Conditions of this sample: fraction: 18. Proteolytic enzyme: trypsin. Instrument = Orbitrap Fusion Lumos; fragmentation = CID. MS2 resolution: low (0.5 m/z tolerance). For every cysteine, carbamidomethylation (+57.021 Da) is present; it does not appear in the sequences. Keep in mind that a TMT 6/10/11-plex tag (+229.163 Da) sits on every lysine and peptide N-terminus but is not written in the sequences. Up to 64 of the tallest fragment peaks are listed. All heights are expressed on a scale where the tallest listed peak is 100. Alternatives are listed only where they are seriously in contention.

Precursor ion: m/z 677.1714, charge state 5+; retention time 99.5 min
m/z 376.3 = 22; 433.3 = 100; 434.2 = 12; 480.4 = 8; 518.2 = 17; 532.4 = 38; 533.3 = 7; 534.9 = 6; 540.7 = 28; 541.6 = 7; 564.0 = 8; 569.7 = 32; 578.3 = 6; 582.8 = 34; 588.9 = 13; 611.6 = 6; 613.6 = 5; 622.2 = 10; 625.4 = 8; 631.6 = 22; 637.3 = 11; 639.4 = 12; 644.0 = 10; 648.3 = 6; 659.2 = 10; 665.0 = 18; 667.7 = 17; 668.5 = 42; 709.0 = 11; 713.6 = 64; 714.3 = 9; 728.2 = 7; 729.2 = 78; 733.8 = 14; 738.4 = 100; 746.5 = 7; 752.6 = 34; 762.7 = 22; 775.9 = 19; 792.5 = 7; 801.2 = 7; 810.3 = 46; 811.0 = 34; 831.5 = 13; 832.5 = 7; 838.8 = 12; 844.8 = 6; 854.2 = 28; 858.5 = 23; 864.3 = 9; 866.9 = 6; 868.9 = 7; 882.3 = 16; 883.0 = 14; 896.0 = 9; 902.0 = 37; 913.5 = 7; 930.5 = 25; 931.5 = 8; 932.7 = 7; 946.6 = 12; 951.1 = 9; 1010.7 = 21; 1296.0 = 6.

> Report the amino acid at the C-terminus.
K, that is, lysine.

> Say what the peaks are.
376.3: y1
433.3: y2
532.4: y3
792.5: y5
810.3: y13²⁺
838.8: y14²⁺
882.3: y15²⁺
578.3: b7²⁺
729.2: b10²⁺
854.2: b12²⁺
946.6: b14²⁺
1010.7: b15²⁺
1296.0: b21²⁺
434.2: y2 iso1
533.3: y3 iso1

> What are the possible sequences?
{"KYGGPPPDSVYSGQQPSVGTEIFVGK": "99%"}

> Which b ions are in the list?
b7, b10, b12, b14, b15 and b21.

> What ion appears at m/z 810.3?
The peak at m/z 810.3 comes from y13²⁺, that is, the last 13 residues (QQPSVGTEIFVGK), charge 2+.

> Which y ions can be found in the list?
y1, y2, y3, y5, y13, y14 and y15.